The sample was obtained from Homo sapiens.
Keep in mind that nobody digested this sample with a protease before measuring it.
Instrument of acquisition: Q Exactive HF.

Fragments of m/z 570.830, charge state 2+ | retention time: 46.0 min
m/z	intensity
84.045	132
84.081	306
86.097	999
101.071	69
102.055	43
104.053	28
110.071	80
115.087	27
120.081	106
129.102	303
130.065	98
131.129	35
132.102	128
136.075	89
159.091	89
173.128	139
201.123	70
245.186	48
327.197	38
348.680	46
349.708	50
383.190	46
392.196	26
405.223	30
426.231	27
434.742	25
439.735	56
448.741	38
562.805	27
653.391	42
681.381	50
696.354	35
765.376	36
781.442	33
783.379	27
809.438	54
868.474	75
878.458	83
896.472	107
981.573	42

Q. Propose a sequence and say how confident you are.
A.
  LPRQWQSLI	85%
  LPIEDQISLL	10%

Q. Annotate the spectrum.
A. 84.045 -> imm Q-17, 86.097 -> imm L/I, 101.071 -> imm Q, 132.102 -> y1, 159.091 -> imm W, 173.128 -> internal SL-28, 201.123 -> internal SL, 245.186 -> y2, 405.223 -> b6^2, 439.735 -> b7-18^2, 448.741 -> b7^2, 653.391 -> a5, 681.381 -> b5, 696.354 -> internal PRQWQ, 781.442 -> a6, 809.438 -> b6, 868.474 -> a7, 878.458 -> b7-18, 896.472 -> b7